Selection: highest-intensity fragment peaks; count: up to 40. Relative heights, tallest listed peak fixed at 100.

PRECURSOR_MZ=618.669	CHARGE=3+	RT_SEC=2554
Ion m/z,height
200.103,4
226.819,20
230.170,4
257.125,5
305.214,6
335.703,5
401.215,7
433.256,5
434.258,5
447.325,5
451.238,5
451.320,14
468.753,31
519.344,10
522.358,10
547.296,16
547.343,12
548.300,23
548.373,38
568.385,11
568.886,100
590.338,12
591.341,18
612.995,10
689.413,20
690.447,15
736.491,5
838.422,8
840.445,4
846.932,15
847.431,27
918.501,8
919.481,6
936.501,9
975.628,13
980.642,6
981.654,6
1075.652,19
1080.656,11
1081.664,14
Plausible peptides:
#1 [+304.2071]-ITHFDHERIPER (0.90)
Mods: a TMTpro tag on the N-terminus
Formula: C76[13C]7H129N23[15N]2O23
Monoisotopic mass: 1852.9869 Da
Matched intensity: 17%
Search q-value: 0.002
Order taken from the database: I1-T2, H3-D5, H6-E7, R8-I9, P10-E11
Fragment annotation: {"y3": 401.215, "y5^2+": 335.703, "y7": 936.501, "y7^2+": 468.753, "b2": 519.344, "b5": 918.501, "b11^2+": 840.445, "y7-17": 919.481, "p-17^3+": 612.995, "tag ion": 305.214}

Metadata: Cleaved with trypsin. The instrument was Orbitrap Fusion Lumos.